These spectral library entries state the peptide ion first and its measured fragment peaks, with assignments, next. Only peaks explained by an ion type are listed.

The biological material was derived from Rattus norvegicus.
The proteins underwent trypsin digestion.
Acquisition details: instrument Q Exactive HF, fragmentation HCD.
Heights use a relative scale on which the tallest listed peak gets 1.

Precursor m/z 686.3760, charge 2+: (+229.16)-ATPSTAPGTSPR
	970.497|1.00 [y10]
	402.256|0.89 [b2]
	677.377|0.80 [precursor-H2O(2+)]
	230.170|0.68 [cleaved tag]
	301.206|0.64 [b1]
	758.426|0.50 [b6]
	175.119|0.47 [y1]
	1071.539|0.41 [y11]
	255.145|0.38 [y2-NH3]
	273.211|0.30 [a1]
	614.328|0.25 [y6]
	374.259|0.24 [a2]
	272.172|0.18 [y2]
	112.087|0.14 [immonium R-NH3]
	158.093|0.14 [y1-NH3]
	342.177|0.13 [y3-NH3]
	157.109|0.12 [y1-H2O]
	1100.573|0.12 [b10]
	1198.623|0.12 [b11 13C]
	597.296|0.10 [y6-NH3]
	1013.545|0.10 [b9]
	730.429|0.09 [a6]
	1197.622|0.08 [b11]
Certainty: secure